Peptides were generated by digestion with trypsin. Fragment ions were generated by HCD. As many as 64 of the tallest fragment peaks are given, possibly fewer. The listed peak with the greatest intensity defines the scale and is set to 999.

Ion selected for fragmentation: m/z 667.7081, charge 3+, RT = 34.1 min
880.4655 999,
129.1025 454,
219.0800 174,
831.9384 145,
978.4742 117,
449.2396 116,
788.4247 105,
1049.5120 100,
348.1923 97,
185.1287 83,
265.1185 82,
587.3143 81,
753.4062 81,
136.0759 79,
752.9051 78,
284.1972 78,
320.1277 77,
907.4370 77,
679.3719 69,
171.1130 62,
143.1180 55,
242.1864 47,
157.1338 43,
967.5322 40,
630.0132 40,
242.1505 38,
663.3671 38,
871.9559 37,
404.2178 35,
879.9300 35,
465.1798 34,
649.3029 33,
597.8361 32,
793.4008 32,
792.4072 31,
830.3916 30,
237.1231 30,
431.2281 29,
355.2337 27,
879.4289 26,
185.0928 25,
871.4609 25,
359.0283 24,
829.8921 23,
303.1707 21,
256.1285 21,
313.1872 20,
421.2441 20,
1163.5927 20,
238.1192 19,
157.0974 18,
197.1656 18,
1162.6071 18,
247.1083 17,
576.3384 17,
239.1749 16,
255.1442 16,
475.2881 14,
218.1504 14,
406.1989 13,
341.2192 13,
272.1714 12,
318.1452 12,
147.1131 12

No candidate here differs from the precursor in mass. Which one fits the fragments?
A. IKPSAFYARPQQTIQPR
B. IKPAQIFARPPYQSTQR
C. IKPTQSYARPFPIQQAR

Best fit: A

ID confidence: 99%
Fragment assignments: 136.08 Y immonium; 157.10 int. PS-CO; 185.09 int. PS; 238.12 int. PSA-H2O; 242.15 int. IQ; 242.19 b2; 255.14 y2-NH3; 256.13 int. PSA; 272.17 y2; 313.19 int. KPS; 431.23 b8-NH3^2; 587.31 y15^3; 597.84 y10^2; 630.01 y16^3; 679.37 y11^2; 752.91 y12^2; 753.41 y12^2 iso1; 788.42 y13^2; 831.94 y14^2; 871.46 y15-H2O^2; 871.96 y15-NH3^2; 880.47 y15^2; 967.53 y8